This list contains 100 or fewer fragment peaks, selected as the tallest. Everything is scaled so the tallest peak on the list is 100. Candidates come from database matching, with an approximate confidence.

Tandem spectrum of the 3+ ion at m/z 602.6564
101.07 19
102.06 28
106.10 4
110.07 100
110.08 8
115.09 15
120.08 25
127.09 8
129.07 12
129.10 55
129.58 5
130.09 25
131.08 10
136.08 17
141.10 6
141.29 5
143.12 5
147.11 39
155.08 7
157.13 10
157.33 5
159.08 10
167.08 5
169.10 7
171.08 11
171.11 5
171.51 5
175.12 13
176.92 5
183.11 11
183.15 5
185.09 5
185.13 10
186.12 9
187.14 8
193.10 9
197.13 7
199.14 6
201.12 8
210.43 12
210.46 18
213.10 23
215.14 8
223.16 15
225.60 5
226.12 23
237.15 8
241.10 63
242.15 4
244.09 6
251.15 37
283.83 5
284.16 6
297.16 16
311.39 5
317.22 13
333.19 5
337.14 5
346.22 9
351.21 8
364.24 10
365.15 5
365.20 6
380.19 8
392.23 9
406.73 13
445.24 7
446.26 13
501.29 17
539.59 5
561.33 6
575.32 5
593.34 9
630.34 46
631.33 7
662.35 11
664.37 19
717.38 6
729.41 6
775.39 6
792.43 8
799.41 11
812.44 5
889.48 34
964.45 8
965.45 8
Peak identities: Imm-Q = 101.07; Imm-E = 102.06; Imm-H = 110.07; Imm-F = 120.08; y1-H2O = 129.10; y1-NH3 = 130.09; internal-GL-CO = 143.12; y1 = 147.11; internal-SP-H2O = 167.08; internal-GL = 171.11; internal-VT-H2O = 183.11; internal-SP = 185.09; internal-VT = 201.12; a2 = 223.16; internal-PQ = 226.12; b2 = 251.15; internal-PQA = 297.16; y3 = 317.22; b3-H2O = 346.22; b3 = 364.24; b6++ = 365.20; internal-LHE = 380.19; b7-H2O++ = 406.73; y8++ = 445.24; y4 = 446.26; b4 = 501.29; y5-H2O = 575.32; y5 = 593.34; b5 = 630.34; y6 = 664.37; b6 = 729.41; y7-NH3 = 775.39; y7 = 792.43; b7-H2O = 812.44; y8 = 889.48
Proposed peptide: HLLHEVTSPQAFEGLK - 99%
Chemical formula: C82H128N22O24; Theoretical neutral mass: 1804.9472 Da; Share of listed intensity explained: 58%; Bond coverage: 12 of 15; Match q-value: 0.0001; Taxon: Cupriavidus necator; Order not shown by the fragments: H1-L2, T7-S8, G14-L15

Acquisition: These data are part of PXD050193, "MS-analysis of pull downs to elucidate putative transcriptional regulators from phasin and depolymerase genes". This one is from Cupriavidus necator H16. Experimental condition: strain: Re2058/pCB113 (derived from H16); material: promoter pull-down eluate from crude protein extract; medium: mineral salts medium with canola oil and urea; treatment: promoter DNA pull-down. Digestion protease: trypsin. Tandem mass spectra were obtained on Q Exactive HF. Where isotope peaks gave a fragment's charge, it was converted to its singly charged m/z.